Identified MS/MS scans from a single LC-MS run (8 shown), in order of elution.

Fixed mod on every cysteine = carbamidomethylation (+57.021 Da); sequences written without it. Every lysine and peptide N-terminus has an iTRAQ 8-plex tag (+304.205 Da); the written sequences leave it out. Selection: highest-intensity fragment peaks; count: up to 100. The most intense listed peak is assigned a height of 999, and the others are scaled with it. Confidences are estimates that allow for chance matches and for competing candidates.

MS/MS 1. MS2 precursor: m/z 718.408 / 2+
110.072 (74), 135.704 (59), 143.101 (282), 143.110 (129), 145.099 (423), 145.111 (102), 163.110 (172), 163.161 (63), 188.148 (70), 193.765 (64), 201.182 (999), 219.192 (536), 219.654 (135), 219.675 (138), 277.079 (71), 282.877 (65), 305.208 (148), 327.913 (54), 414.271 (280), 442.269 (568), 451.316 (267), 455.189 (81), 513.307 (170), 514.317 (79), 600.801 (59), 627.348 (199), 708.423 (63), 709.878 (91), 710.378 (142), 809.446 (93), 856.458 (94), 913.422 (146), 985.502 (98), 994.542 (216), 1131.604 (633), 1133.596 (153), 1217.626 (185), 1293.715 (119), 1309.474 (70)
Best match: HANTQEK 0.98
Calculated monoisotopic mass: 1434.8040 Da; Explained intensity: 29%; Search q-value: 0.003; Organism: Penaeus vannamei
Peak labels:
442.269  b1
414.271  a1
451.316  y1
994.542  y6
627.348  b3
513.307  b2
710.378  b4-H2O
985.502  b6
856.458  b5
110.072  imm. H
708.423  y3

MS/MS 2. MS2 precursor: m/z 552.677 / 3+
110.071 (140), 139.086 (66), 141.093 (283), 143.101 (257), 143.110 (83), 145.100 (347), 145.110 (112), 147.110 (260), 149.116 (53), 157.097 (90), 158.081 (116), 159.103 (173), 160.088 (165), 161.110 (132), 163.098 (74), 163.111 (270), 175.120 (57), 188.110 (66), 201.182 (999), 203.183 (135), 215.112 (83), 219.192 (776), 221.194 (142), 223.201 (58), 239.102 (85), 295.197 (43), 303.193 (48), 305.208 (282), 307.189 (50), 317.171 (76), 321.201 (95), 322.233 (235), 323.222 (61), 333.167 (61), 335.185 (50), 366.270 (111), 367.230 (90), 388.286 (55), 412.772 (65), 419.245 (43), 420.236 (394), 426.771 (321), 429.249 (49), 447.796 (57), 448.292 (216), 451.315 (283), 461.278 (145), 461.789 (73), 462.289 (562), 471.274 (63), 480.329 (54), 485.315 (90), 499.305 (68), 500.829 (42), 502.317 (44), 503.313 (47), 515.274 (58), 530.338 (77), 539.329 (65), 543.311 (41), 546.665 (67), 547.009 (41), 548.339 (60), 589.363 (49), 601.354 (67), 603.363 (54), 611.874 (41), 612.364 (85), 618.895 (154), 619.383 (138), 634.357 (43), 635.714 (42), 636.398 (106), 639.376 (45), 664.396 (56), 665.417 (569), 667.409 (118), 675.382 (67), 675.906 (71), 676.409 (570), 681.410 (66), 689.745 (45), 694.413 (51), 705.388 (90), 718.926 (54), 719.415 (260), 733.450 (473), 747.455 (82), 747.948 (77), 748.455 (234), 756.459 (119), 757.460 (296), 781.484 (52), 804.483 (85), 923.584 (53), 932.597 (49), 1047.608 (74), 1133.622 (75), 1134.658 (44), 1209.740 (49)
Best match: DKAPGQK 0.99
Calculated monoisotopic mass: 1655.0134 Da; Explained intensity: 21%; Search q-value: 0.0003; Organism: Penaeus vannamei
Peak labels:
462.289  b3++
733.450  y4
420.236  b1
426.771  b2++
451.315  y1
618.895  y6++
619.383  y3-NH3
636.398  y3
367.230  y4++
804.483  y5
546.665  precursor-H2O+++
539.329  b5++
603.363  b6++
923.584  b3
547.009  precursor-NH3+++

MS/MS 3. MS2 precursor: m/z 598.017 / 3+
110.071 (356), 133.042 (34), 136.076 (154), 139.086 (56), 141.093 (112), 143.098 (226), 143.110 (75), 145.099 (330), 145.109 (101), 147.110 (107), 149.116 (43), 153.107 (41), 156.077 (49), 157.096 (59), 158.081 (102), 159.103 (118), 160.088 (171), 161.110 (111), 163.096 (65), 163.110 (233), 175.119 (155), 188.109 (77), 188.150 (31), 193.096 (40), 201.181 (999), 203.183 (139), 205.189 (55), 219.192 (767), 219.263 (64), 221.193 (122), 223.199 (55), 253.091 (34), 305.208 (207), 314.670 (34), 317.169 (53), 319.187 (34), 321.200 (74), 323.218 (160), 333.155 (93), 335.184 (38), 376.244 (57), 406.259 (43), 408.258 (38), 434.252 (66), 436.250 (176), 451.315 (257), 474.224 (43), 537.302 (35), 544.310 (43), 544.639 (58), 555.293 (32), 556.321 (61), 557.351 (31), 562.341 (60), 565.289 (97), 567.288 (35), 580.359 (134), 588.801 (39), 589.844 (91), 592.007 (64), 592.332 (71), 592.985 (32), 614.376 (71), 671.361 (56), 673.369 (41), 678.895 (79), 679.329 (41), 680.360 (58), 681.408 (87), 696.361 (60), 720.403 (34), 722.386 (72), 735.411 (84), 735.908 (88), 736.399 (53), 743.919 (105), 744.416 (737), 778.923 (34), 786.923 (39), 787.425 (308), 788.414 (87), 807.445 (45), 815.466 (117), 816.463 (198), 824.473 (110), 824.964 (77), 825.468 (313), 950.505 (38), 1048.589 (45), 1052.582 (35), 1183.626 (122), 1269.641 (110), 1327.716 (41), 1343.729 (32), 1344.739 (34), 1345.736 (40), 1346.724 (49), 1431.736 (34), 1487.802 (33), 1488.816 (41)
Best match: MENKTEK 0.90
Calculated monoisotopic mass: 1791.0328 Da; Explained intensity: 14%; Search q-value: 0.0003; Organism: Penaeus vannamei
Peak labels:
451.315  y1
305.208  cleaved tag
436.250  b1
580.359  y2
565.289  b2
681.408  y3
678.895  y6++
592.332  precursor-NH3+++
614.376  y5++
592.007  precursor-H2O+++
556.321  b4++
562.341  y2-H2O
671.361  b6++
679.329  b3
408.258  a1
537.302  a2
557.351  y4++

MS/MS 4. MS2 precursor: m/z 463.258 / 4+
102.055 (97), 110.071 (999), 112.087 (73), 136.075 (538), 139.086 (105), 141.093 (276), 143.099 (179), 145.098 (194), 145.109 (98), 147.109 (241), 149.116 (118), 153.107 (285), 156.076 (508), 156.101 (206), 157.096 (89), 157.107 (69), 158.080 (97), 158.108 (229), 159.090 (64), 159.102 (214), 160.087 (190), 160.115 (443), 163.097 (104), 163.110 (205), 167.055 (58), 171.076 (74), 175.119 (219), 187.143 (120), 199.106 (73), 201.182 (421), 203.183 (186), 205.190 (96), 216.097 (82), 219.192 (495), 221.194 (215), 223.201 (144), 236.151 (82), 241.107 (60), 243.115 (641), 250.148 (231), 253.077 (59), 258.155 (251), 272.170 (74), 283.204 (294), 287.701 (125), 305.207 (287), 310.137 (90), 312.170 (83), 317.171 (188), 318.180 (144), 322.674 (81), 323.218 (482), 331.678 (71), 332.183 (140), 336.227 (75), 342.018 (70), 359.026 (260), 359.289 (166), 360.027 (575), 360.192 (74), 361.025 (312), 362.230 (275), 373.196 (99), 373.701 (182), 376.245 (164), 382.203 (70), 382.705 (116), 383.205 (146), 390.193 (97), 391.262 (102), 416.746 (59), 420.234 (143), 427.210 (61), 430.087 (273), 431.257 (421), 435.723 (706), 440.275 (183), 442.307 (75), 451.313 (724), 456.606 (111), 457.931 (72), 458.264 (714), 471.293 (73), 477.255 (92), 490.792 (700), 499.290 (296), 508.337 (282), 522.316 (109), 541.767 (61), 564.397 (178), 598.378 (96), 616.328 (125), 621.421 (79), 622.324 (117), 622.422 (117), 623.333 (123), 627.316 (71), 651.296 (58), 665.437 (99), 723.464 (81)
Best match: LRPPPDPEESRPR 0.90
Calculated monoisotopic mass: 1849.0113 Da; Explained intensity: 13%; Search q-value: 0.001; Organism: Penaeus vannamei
Peak labels:
435.723  y7++
490.792  b6++
258.155  y4++
175.119  y1
287.701  b2++
102.055  imm. E
322.674  y5++
336.227  b3++
272.170  y2
112.087  imm. R-NH3
627.316  y5-NH3
157.107  y1-H2O
427.210  y7-NH3++
541.767  y9++

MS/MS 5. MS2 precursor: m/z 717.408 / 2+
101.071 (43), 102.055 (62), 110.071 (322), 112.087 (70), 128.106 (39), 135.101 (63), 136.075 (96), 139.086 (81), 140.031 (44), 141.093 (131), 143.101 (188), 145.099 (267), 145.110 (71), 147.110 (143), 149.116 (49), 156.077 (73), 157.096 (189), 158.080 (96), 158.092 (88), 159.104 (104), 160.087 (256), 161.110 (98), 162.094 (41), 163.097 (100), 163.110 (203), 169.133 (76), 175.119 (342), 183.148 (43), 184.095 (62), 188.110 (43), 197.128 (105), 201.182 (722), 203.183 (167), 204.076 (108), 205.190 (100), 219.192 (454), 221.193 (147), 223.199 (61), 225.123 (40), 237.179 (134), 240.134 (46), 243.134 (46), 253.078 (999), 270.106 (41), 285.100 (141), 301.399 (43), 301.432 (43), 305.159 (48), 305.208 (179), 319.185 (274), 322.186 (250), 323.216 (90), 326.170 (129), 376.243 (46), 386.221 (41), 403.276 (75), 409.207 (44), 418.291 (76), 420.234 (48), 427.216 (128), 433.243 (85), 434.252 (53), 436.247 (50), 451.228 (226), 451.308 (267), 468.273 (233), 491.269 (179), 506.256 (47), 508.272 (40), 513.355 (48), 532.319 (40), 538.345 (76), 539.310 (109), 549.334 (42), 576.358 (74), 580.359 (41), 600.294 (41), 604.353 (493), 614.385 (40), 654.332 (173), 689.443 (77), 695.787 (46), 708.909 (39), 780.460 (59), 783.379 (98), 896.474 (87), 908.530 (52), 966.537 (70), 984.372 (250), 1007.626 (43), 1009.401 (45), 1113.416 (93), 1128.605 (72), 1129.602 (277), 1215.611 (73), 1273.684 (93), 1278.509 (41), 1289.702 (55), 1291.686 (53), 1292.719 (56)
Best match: YADELSK 0.85
Calculated monoisotopic mass: 1432.8023 Da; Explained intensity: 7%; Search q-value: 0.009; Organism: Penaeus vannamei
Peak labels:
468.273  b1
654.332  b3
539.310  b2
783.379  b4
136.075  imm. Y
538.345  y2
966.537  y6
102.055  imm. E

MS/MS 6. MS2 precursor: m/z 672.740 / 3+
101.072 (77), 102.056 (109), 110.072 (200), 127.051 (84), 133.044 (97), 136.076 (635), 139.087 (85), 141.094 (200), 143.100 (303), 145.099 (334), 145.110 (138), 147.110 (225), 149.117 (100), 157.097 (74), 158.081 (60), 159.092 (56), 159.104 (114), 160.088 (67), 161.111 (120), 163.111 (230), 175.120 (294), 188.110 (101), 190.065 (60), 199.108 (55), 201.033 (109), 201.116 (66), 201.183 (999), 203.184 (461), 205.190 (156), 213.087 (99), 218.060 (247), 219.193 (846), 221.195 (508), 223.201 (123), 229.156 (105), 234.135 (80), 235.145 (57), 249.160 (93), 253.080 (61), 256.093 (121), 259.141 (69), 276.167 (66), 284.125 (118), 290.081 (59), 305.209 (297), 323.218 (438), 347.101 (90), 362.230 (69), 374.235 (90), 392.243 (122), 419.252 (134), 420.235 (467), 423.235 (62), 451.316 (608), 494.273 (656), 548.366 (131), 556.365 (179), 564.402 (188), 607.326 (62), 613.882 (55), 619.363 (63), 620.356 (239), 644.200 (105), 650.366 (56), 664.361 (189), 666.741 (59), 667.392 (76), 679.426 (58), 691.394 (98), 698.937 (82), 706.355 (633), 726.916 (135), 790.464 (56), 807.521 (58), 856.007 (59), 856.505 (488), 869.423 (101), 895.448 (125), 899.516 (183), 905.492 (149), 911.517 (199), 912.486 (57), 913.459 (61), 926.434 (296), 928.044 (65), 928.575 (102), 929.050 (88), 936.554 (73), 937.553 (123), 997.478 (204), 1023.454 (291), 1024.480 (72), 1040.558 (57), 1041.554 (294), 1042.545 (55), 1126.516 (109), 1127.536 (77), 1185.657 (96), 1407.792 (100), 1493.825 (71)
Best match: SLDAVDKDIK 0.90
Calculated monoisotopic mass: 2015.2031 Da; Explained intensity: 12%; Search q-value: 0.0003; Organism: Penaeus vannamei
Peak labels:
451.316  y1
620.356  b3
564.402  y2
556.365  y4++
905.492  b6
726.916  b8++
392.243  b1
691.394  b4
698.937  y7++
666.741  precursor-H2O+++
679.426  y3
790.464  b5
613.882  y5++

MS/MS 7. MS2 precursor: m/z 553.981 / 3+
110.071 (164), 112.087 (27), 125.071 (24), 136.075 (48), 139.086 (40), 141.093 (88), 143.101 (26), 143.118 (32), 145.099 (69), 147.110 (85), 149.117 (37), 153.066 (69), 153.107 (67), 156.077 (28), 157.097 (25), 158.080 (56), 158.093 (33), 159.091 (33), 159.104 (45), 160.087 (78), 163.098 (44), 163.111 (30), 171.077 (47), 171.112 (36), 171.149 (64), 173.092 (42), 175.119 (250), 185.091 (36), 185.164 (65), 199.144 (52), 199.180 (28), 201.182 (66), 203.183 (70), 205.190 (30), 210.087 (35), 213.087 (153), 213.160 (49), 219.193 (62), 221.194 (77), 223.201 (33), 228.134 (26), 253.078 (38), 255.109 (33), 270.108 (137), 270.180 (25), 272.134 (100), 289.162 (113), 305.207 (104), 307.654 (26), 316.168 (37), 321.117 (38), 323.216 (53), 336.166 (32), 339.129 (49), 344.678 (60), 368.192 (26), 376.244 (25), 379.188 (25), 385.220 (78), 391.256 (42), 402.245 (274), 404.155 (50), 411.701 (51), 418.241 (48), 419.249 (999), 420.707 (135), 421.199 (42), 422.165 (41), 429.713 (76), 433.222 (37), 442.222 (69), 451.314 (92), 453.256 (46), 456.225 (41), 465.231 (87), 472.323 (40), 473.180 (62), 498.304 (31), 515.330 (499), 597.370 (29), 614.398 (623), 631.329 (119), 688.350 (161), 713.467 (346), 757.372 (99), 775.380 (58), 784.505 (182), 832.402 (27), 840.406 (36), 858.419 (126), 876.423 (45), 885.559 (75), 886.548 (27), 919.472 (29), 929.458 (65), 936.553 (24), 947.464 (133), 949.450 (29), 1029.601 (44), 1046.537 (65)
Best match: NPDGSTAVVILNR 0.99
Calculated monoisotopic mass: 1658.9258 Da; Explained intensity: 63%; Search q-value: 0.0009
Peak labels:
419.249  b1
614.398  y5
515.330  y4
713.467  y6
402.245  y3
175.119  y1
784.505  y7
688.350  b4
213.087  internal PD
270.108  internal PDG
947.464  b7
858.419  b6-H2O
631.329  b3
289.162  y2
272.134  y2-NH3
757.372  b5-H2O
385.220  y3-NH3
885.559  y8
185.164  internal VI-CO
1046.537  b8
929.458  b7-H2O
171.149  internal VV-CO
775.380  b5
199.144  internal VV
213.160  internal VI
876.423  b6
1029.601  y10
173.092  internal TA
391.256  a1
185.091  internal PD-CO
171.112  internal AV
158.093  y1-NH3
143.118  internal AV-CO
498.304  b2-H2O
919.472  a7
597.370  y5-NH3
112.087  imm. R-NH3
228.134  internal LN
270.180  internal AVV

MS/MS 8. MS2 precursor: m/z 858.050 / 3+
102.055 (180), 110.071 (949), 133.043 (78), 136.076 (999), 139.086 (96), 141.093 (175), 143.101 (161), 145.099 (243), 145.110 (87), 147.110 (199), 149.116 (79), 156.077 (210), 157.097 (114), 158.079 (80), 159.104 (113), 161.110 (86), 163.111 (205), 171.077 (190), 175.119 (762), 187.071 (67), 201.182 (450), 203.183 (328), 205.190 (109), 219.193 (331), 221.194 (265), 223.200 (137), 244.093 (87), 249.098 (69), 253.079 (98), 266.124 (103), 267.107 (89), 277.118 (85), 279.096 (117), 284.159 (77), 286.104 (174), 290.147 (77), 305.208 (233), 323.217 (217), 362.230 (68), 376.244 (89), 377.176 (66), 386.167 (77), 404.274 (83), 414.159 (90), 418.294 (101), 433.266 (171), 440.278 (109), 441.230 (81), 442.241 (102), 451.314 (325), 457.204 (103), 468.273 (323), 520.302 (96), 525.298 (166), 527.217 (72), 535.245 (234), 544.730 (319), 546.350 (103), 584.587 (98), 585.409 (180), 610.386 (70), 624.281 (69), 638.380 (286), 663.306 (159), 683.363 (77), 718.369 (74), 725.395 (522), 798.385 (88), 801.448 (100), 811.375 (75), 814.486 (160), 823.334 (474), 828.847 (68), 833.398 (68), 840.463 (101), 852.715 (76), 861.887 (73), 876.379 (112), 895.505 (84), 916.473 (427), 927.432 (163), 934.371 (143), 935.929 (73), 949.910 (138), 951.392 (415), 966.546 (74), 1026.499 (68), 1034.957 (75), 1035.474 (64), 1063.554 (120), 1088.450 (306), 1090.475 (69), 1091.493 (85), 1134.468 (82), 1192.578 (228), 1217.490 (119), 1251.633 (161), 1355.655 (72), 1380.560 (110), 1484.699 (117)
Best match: YGLYDFEYEHQCQGTSDR 0.99
Calculated monoisotopic mass: 2571.1279 Da; Explained intensity: 47%; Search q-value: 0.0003; Organism: Penaeus vannamei
Peak labels:
136.076  imm. Y
110.071  imm. H
175.119  y1
823.334  y7
916.473  b5
951.392  y8
468.273  b1
544.730  y9++
1088.450  y9
638.380  b3
535.245  y5
1192.578  b7
102.055  imm. E
525.298  b2
663.306  y6
934.371  y8-NH3
1063.554  b6
1217.490  y10
279.096  internal YD
1484.699  b9
1380.560  y11
440.278  a1
266.124  internal HQ
801.448  b4
267.107  internal EH
277.118  internal FE
133.043  imm. C(cam)
290.147  y2
811.375  b10++
1355.655  b8
610.386  a3
249.098  internal EH-H2O
828.847  y13++
377.176  y3

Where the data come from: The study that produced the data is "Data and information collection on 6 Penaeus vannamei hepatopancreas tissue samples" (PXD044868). The sample is from Penaeus vannamei. The sample: material: hepatopancreas; treatment: white spot syndrome virus infection; time: 12 h post infection. Proteolytic enzyme: trypsin. MS instrument: Q Exactive HF.